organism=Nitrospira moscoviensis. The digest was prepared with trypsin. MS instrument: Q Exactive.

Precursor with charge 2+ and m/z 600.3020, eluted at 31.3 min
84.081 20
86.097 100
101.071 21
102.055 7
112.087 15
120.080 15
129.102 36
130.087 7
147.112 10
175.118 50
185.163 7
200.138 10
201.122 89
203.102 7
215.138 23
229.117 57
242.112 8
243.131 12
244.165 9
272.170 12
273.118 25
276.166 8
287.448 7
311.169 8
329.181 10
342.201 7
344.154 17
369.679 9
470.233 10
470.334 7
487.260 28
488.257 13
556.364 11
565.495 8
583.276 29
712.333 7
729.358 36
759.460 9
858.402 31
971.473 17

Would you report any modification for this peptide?
No modifications to list.

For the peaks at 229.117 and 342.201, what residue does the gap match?
A residue mass of 113.084, that of leucine or isoleucine (L/I), matches the observed gap of 113.084.

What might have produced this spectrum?
1. DILEQNPNTR 99%

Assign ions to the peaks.
175.118 [y1] | 276.166 [y2] | 487.260 [y4] | 729.358 [y6] | 858.402 [y7] | 229.117 [b2] | 342.201 [b3] | 470.233 [y4-NH3] | 712.333 [y6-NH3] | 201.122 [a2] | 215.138 [internal-LE-CO] | 243.131 [internal-LE] | 86.097 [imm. L/I] | 101.071 [imm. Q] | 102.055 [imm. E] | 112.087 [imm. R-NH3]